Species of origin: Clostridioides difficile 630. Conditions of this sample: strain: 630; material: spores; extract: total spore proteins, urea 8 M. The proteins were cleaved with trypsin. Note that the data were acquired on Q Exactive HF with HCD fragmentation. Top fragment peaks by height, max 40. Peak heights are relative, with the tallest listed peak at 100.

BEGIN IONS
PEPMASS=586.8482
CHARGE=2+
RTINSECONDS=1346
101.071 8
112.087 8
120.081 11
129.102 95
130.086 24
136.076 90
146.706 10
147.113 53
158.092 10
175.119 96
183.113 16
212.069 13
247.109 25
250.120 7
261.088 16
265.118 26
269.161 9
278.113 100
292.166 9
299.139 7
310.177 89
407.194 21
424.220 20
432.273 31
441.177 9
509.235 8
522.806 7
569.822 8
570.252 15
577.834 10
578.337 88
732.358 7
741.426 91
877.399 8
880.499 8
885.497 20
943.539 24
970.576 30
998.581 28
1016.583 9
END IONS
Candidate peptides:
  KFRPTSPALR | 90%
Error: -0.6 ppm
Explained intensity: 34%
Bond coverage: 4 of 9
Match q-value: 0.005
Protein match: Large ribosomal subunit protein uL2 (rplB, Q18CG3)
Taxon: Clostridioides difficile
Order taken from the database: F2-R3, P4-A8
What each peak is: 175.119: y1; 741.426: y7; 522.806: y9^2+; 432.273: b3; 885.497: b8; 998.581: b9; 158.092: y1-NH3; 880.499: y8-NH3; 578.337: p-NH3^2+; 112.087: immonium R-NH3; 120.081: immonium F